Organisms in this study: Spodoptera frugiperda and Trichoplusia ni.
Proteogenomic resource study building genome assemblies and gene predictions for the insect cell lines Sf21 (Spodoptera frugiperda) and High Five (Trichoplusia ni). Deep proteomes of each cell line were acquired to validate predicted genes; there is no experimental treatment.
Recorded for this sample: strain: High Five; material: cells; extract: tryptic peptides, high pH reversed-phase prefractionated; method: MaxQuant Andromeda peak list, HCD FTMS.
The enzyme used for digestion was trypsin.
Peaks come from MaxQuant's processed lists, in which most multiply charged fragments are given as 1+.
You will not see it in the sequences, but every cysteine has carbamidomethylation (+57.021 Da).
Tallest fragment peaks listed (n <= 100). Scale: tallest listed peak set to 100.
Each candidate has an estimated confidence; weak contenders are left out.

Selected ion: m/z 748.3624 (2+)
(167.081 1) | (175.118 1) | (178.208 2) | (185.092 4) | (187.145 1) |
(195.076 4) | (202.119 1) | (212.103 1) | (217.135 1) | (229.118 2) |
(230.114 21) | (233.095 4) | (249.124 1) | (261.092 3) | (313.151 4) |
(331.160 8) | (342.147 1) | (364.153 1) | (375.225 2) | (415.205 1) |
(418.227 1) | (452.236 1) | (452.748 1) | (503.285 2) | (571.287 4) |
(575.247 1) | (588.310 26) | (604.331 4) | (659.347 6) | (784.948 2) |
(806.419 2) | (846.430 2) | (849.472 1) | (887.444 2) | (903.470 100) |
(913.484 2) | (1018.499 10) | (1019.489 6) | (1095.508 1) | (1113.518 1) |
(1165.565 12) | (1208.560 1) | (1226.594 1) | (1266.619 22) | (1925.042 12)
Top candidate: TQTFDPFAPQTSR
How sure: firm
Modified residues: none; Theoretical neutral mass: 1494.7103 Da; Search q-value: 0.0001; Protein's organism: Trichoplusia ni; Residues whose order the peaks leave open: T1-Q2, P9-S12
Ion assignments: 175.118 is y1; 202.119 is a2; 212.103 is b2-H2O; 230.114 is b2; 249.124 is internal TF; 313.151 is b3-H2O; 331.160 is b3; 364.153 is internal TFD; 452.236 is y8 2+; 571.287 is y5-NH3; 575.247 is b5-H2O; 588.310 is y5; 659.347 is y6; 806.419 is y7; 903.470 is y8; 1018.499 is y9; 1165.565 is y10; 1266.619 is y11